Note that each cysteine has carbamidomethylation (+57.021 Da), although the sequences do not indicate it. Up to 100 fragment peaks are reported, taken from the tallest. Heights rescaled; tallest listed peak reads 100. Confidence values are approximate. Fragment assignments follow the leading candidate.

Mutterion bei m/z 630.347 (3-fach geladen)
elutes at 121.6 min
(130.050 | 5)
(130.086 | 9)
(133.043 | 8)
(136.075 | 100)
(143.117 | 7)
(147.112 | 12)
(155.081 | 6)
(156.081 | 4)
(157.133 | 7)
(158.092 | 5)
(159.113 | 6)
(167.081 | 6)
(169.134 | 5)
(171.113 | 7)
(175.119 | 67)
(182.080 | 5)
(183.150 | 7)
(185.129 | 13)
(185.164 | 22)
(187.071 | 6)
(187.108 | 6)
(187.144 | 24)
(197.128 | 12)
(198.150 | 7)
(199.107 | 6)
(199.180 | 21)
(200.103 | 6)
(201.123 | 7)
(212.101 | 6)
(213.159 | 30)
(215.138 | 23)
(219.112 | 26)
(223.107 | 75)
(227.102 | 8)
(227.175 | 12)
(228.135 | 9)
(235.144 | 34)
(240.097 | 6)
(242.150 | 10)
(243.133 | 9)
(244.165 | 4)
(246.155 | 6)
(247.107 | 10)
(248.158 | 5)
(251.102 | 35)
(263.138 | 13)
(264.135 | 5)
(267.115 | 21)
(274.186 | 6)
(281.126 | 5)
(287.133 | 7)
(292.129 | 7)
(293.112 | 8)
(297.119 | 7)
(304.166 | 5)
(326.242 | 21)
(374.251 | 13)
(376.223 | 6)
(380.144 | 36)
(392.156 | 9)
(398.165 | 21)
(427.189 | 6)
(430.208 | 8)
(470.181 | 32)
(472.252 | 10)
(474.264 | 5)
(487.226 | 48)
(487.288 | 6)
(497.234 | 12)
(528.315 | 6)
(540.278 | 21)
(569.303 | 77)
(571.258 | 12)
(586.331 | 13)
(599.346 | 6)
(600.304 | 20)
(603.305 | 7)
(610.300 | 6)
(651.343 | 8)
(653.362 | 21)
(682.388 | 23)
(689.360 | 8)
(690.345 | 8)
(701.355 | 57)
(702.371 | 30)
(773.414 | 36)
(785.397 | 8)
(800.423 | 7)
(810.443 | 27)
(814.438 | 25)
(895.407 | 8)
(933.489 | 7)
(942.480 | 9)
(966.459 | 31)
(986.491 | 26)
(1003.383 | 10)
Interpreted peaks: 175.119: y1 | 246.155: y2 | 472.252: y4 | 569.303: y5 | 682.388: y6 | 810.443: y7 | 427.189: b3 | 540.278: b4 | 653.362: b5 | 158.092: y1-NH3 | 281.126: b2-H2O
Match: (+42.01)-QQQLLAQNLQLPPEAR, probability 90%
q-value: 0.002

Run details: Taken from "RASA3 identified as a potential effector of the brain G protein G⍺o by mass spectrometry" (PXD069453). Derived from Mus musculus. Sample details: material: whole brain lysate immunoprecipitate; treatment: control IgG IP; extract: gel plug in-gel tryptic digest. Peptides were generated by digestion with trypsin. The spectra come from Q Exactive Plus, and fragmentation was by HCD.